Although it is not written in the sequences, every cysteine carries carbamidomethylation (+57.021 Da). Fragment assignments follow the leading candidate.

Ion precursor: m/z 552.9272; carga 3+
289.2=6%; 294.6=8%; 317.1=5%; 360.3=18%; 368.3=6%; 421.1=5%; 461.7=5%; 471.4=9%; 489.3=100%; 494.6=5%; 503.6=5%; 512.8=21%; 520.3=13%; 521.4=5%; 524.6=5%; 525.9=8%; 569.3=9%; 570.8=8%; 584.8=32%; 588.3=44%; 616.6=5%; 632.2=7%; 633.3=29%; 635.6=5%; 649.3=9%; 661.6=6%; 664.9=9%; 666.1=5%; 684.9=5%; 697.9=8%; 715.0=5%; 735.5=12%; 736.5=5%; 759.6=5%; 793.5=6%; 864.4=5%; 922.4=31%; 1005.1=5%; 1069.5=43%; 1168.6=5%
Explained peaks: 289.2 y2; 360.3 y3; 489.3 y4; 588.3 y5; 294.6 y5++; 735.5 y6; 368.3 y6++; 864.4 y7; 512.8 y8++; 569.3 y9++; 697.9 y11++; 520.3 b4; 793.5 b6; 922.4 b7; 461.7 b7++; 1069.5 b8; 1168.6 b9; 584.8 b9++; 649.3 b10++; 684.9 b11++; 633.3 b5 or y10++; 521.4 b4 iso1; 736.5 y6 iso1
Proposed peptides:
1) VYEQLCEFVEANR: almost certain
Modified residues: only the fixed ones
Theoretical neutral mass: 1655.7614 Da
Mass error: -1.0 ppm
Matched intensity: 81%
Backbone bonds with an ion: 9 of 12
Residues the ladder does not order: V1-Y2, E3-Q4, N12-R13

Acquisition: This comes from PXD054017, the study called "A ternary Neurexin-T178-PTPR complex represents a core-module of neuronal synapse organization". The study's record names Mus musculus and Rattus norvegicus. Conditions of this sample: material: brain membrane fraction; treatment: affinity purification with anti-NRX1A; method: Orbitrap Elite, CID top10. Cleavage enzyme: trypsin. Peptides were fragmented with CID. MS2 resolution: low (0.5 m/z tolerance).